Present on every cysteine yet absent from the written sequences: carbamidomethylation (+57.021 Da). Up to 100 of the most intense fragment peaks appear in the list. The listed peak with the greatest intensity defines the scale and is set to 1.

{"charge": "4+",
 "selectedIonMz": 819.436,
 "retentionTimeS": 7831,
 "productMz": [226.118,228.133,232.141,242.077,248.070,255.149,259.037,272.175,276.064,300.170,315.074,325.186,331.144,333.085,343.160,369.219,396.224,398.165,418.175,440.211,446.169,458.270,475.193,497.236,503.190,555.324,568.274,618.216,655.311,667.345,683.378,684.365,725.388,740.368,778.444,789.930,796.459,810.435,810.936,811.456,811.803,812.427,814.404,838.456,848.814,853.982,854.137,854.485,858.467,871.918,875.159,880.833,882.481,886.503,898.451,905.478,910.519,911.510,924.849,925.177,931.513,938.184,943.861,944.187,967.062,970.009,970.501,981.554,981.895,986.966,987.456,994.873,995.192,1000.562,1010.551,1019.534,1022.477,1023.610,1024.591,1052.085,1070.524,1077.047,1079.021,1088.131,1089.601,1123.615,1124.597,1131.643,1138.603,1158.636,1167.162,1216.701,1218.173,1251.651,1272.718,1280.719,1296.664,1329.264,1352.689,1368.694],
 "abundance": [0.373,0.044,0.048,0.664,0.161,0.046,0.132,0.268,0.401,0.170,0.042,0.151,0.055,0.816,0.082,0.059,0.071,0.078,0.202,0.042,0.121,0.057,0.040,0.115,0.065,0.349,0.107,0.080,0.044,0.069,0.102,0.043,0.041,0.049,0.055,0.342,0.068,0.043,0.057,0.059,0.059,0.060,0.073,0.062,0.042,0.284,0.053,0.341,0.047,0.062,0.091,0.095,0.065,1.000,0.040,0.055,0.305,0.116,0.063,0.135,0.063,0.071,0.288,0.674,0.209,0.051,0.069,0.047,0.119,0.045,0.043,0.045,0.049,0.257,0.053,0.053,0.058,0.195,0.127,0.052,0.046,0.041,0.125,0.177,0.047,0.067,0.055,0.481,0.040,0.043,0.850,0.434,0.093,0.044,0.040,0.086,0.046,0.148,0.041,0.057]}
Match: DCGLGDPQVASELLLKPREEATVLQPPVSR [99%]
Modifications: only the fixed ones
Calculated mass: 3273.7027 Da
Intensity explained: 70%
Bonds covered: 19 of 29
Protein: Pentatricopeptide repeat-containing protein 1, mitochondrial (PTCD1, O75127)
Protein positions: 331-360
Observed mass: 3273.715 Da
Stretches of unproven order: D1-C2, P17-V23, P27-R30
Labelled peaks: 226.12 (int(PQ)), 228.13 (int(QV)), 248.07 (a_2), 276.06 (b_2), 315.07 (b_3-H2O), 325.19 (int(PQV)), 331.14 (int(CGL)), 333.09 (b_3), 343.16 (int(GLGD)), 396.22 (int(PQVA)), 398.17 (int(GDPQ)), 418.18 (a_4), 440.21 (int(DPQV)), 446.17 (b_4), 458.27 (y_4), 475.19 (a_5), 503.19 (b_5), 555.32 (y_5), 618.22 (b_6), 683.38 (y_6), 778.44 (y_21^3+), 789.93 (y_14^2+), 796.46 (y_7), 811.46 (y_22^3+), 853.98 (y_15^2+), 854.49 (y_15^2+ 13C), 886.50 (y_24^3+), 910.52 (y_16^2+), 924.85 (y_25^3+), 925.18 (y_25^3+ 13C), 943.86 (y_26^3+), 944.19 (y_26^3+ 13C), 967.06 (y_17^2+), 981.55 (y_27^3+), 981.90 (y_27^3+ 13C), 1000.56 (y_28^3+), 1023.61 (y_18^2+), 1088.13 (y_19^2+), 1131.64 (y_20^2+), 1158.64 (y_21-NH3^2+), 1167.16 (y_21^2+), 1216.70 (y_22^2+), 1280.72 (y_23^2+), 1296.66 (b_24^2+), 1329.26 (y_24^2+)

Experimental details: Species in the dataset: Homo sapiens and Mus musculus. Digest: trypsin. Measurements were performed with Q Exactive as the instrument.